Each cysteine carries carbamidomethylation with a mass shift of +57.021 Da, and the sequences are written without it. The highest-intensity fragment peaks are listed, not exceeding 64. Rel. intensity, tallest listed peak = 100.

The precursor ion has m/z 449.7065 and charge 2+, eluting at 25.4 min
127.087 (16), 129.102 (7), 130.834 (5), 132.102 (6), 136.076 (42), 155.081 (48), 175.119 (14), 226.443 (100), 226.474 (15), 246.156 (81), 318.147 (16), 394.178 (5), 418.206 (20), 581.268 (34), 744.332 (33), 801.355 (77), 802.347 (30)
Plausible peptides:
#1 PGYYGDAR	almost certain
Modified residues: none; Molecular formula: C40H55N11O13; Monoisotopic mass: 897.3981 Da; Intensity explained: 69%; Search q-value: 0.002; From protein: Laminin subunit alpha-4 (LAMA4, Q16363); Taxon: Homo sapiens; Termini: one end was not made by the enzyme; Residues the ladder does not order: G5-D6
Peak annotations: 127.09 [a2], 136.08 [imm Y], 155.08 [b2], 175.12 [y1], 246.16 [y2], 318.15 [b3], 418.21 [y4], 581.27 [y5], 744.33 [y6], 801.36 [y7]

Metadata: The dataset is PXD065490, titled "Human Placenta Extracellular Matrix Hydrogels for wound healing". Species of origin: Homo sapiens. Sample conditions: material: decellularized placental extracellular matrix. The proteins had been digested by trypsin. Source instrument: Orbitrap Exploris 480.